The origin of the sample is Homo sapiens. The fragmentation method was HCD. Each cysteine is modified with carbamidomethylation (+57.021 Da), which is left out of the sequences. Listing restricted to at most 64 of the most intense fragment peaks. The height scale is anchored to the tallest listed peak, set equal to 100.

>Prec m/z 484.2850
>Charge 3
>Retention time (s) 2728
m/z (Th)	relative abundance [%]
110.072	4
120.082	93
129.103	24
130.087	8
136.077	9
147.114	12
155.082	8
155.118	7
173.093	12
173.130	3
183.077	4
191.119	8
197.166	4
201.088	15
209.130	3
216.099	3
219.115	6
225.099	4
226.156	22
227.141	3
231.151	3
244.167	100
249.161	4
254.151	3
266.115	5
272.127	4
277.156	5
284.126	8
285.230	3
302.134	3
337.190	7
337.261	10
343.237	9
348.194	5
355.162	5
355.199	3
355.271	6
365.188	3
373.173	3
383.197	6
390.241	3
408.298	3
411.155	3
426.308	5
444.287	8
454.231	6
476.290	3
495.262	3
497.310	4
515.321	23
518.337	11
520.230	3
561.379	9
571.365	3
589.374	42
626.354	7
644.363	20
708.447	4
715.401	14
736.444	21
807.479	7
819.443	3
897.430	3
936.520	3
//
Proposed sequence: KLLYAFAEATVPK
Reliability: confident
Other candidates: -
PTMs: none; Explained intensity: 86%; Bond coverage: 10 of 12; Protein: Propionyl-CoA carboxylase beta chain, mitochondrial (PCCB, P05166); Protein's organism: Homo sapiens; Observed mass: 1449.833 Da; Residues the ladder does not order: K1-L3
Peaks accounted for:
ion	m/z
immonium F	120.082
y1-H2O	129.103
y1-NH3	130.087
immonium Y	136.077
y1	147.114
AT-H2O internal	155.082
AT internal	173.093
AE-H2O internal	183.077
AF-CO internal	191.119
AE internal	201.088
AF internal	219.115
y2-H2O	226.156
y2-NH3	227.141
y2	244.167
y5-H2O++	249.161
AEA internal	272.127
LY internal	277.156
EAT-H2O internal	284.126
EAT internal	302.134
b3-H2O	337.261
y3	343.237
LYA internal	348.194
b3	355.271
AEAT internal	373.173
LLY internal	390.241
y4	444.287
LYAF internal	495.262
y5-H2O	497.310
y5	515.321
b4	518.337
a5	561.379
b5-H2O	571.365
b5	589.374
y6-H2O	626.354
y6	644.363
a6	708.447
y7	715.401
b6	736.444
b7	807.479
b8	936.520